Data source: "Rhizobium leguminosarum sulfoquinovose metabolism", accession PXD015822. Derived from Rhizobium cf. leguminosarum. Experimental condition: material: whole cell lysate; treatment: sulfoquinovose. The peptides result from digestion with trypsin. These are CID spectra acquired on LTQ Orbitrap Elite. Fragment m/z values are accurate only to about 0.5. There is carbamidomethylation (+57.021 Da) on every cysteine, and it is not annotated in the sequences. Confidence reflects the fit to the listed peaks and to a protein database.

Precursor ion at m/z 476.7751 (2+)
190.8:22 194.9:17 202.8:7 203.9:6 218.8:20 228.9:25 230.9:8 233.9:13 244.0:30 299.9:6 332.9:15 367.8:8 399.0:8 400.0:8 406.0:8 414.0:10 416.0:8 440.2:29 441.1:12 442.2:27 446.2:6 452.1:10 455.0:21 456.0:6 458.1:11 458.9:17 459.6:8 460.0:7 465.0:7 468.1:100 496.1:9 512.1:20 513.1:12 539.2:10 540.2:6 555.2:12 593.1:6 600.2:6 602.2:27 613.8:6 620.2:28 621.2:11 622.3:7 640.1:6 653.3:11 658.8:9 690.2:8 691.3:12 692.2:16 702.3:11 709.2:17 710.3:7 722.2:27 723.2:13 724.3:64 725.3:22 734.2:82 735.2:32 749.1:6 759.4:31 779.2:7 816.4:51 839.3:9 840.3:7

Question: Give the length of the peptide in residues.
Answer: Its length is 9 residues.

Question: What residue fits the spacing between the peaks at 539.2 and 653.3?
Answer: The interval measures 114.1 and matches asparagine (N), residue mass 114.0.

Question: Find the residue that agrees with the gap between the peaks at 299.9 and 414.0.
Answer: The two peaks differ by 114.1; this matches asparagine (N), residue mass 114.0.

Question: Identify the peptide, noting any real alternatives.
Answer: IDANVPVPK (confidence 99%)

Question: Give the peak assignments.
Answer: 228.9 is b2+, 244.0 is y2+, 299.9 is b3+, 414.0 is b4+, 440.2 is y4+, 468.1 is prec-H2O++, 496.1 is b5-NH3+, 539.2 is y5+, 593.1 is b6-NH3+, 653.3 is y6+, 691.3 is b7-H2O+, 692.2 is b7-NH3+, 709.2 is b7+, 710.3 is b7+ iso1, 724.3 is y7+, 725.3 is y7+ iso1, 839.3 is y8+

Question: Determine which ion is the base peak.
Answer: m/z 468.1 is due to prec-H2O++, that is, the whole peptide after loss of water.

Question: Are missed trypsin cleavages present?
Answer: No, none.